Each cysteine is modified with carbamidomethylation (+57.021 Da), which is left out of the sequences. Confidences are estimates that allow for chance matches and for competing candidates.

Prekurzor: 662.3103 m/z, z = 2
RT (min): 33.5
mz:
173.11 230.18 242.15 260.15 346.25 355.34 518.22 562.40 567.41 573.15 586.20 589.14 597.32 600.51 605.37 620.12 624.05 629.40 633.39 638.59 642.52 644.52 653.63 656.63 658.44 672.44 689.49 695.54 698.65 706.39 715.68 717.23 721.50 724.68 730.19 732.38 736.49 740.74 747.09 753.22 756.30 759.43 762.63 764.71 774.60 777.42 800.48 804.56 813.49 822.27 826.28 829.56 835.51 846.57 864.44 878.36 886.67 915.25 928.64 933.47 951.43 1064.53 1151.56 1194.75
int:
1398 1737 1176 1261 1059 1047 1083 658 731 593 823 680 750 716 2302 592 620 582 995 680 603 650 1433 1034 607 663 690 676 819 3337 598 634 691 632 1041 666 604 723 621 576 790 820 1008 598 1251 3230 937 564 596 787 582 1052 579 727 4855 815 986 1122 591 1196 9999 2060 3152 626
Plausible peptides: {"TASLSSATSGDGNR": "99%"}
Mods: none
Molecular formula: C50H86N18O24
Calculated mass: 1322.6062 Da
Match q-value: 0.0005
Source protein: Protein NDRG2 (NDRG2, A0A6J0UQN3)
Protein's organism: Pogona vitticeps
Residues the ladder does not order: T1-A2, G10-D11, G12-R14
Peak annotations: 951.43 (y10), 864.44 (y9), 706.39 (y7), 777.42 (y8), 1151.56 (y12), 605.37 (y6), 1064.53 (y11), 653.63 (prec-H2O^2+), 173.11 (b2), 260.15 (b3), 933.47 (y10-H2O), 242.15 (b3-H2O), 518.22 (y5), 346.25 (y3), 355.34 (b4-H2O), 759.43 (y8-H2O), 835.51 (a10)

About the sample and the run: The sample comes from Pogona vitticeps. Tissue homogenized in RIPA buffer with protease inhibitors, trypsin digestion, nanoLC C18 60 min gradient, Orbitrap Fusion Lumos positive DDA, HCD with ion-trap MS2, label-free quantification, Mascot search. Enzyme: trypsin. Instrument of acquisition: Orbitrap Fusion Lumos. Fragments were measured at unit resolution, so match them within 0.5 m/z.